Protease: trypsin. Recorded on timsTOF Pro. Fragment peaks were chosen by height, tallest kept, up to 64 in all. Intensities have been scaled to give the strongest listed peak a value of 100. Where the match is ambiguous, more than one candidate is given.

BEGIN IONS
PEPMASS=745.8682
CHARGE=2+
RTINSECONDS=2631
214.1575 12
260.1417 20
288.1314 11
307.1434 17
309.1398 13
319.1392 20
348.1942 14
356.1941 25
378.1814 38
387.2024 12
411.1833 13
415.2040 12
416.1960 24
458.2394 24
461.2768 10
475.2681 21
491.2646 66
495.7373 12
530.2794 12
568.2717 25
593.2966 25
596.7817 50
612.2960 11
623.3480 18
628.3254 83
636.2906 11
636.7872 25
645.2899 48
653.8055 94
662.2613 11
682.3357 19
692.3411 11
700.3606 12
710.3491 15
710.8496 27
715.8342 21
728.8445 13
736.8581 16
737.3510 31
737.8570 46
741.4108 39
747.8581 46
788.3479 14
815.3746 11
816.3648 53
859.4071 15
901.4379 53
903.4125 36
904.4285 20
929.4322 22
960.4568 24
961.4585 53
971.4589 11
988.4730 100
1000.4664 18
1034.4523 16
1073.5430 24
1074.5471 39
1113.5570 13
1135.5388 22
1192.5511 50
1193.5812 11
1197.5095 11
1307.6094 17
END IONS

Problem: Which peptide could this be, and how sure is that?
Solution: ALNGFSC(+57.02)LHIAC(+57.02)K
How sure: 99%

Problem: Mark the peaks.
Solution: 988.4730 is y(8); 653.8055 is y(11)^2+; 628.3254 is y(5); 491.2646 is y(4); 901.4379 is y(7); 1192.5511 is y(10); 596.7817 is y(10)^2+; 645.2899 is y(11)-17^2+; 737.8570 is precursor-17^2+ isotope; 741.4108 is y(6); 378.1814 is y(3); 737.3510 is precursor-17^2+; 568.2717 is y(9)^2+; 356.1941 is b(4); 1135.5388 is y(9); 319.1392 is internal-NGF; 1000.4664 is b(9); 307.1434 is y(2); 736.8581 is precursor-18^2+; 710.3491 is y(12)^2+; 1113.5570 is b(10); 411.1833 is internal-C(+57.02)LH; 971.4589 is y(8)-17

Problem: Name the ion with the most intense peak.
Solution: It is y(8) at m/z 988.4730: the last 8 residues (SCLHIACK), charge 1+.

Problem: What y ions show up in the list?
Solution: y2, y3, y4, y5, y6, y7, y8, y9, y10, y11 and y12.